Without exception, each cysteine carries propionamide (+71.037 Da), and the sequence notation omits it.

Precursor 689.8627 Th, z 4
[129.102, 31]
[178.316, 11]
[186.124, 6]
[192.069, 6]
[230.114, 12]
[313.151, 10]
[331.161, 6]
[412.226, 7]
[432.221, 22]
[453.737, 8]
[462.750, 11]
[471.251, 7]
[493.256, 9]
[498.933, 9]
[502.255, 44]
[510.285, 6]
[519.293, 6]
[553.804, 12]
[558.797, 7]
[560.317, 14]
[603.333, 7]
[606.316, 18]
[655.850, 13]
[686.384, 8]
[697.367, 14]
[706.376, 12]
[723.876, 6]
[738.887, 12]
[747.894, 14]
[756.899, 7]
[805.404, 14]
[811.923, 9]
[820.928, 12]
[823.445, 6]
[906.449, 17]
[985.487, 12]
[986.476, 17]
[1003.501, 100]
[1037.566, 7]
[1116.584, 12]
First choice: SGKTQLAHTLCVTTQLPTNMKGGNGK
Confidence: high, 98%
Alternatives: nothing close
PTMs: only the fixed ones
Elemental formula: C115H198N36O38S2
Mass error: +3.9 ppm
Share of listed intensity explained: 78%
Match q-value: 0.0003
Precursor neutral mass: 2755.422 Da
Fragment assignments:
[129.102, 31] "y1-H2O"
[178.316, 11] "?"
[186.124, 6] "y2-H2O"
[192.069, 6] "?"
[230.114, 12] "int. TQ"
[313.151, 10] "int. PTN"
[331.161, 6] "int. TTQ"
[412.226, 7] "b8++"
[432.221, 22] "y5"
[453.737, 8] "?"
[462.750, 11] "b9++"
[471.251, 7] "b13+++"
[493.256, 9] "?"
[498.933, 9] "?"
[502.255, 44] "?"
[510.285, 6] "b10-H2O++"
[519.293, 6] "b10++"
[553.804, 12] "?"
[558.797, 7] "y11++"
[560.317, 14] "y6"
[603.333, 7] "?"
[606.316, 18] "b11++"
[655.850, 13] "b12++"
[686.384, 8] "b7"
[697.367, 14] "b13-H2O++"
[706.376, 12] "b13++"
[723.876, 6] "y14++"
[738.887, 12] "?"
[747.894, 14] "b14-H2O++"
[756.899, 7] "b14++"
[805.404, 14] "y8"
[811.923, 9] "b15-H2O++"
[820.928, 12] "b15++"
[823.445, 6] "b8"
[906.449, 17] "y9"
[985.487, 12] "y10-H2O"
[986.476, 17] "y10-NH3"
[1003.501, 100] "y10"
[1037.566, 7] "?"
[1116.584, 12] "y11"

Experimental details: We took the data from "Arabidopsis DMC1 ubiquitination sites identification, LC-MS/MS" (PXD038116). Conditions of this sample: organism: Arabidopsis thaliana; material: recombinant DMC1 protein purified from Escherichia coli; treatment: in vitro ubiquitination assay. Proteins were subjected to digestion with trypsin. Measured on Orbitrap Fusion Lumos.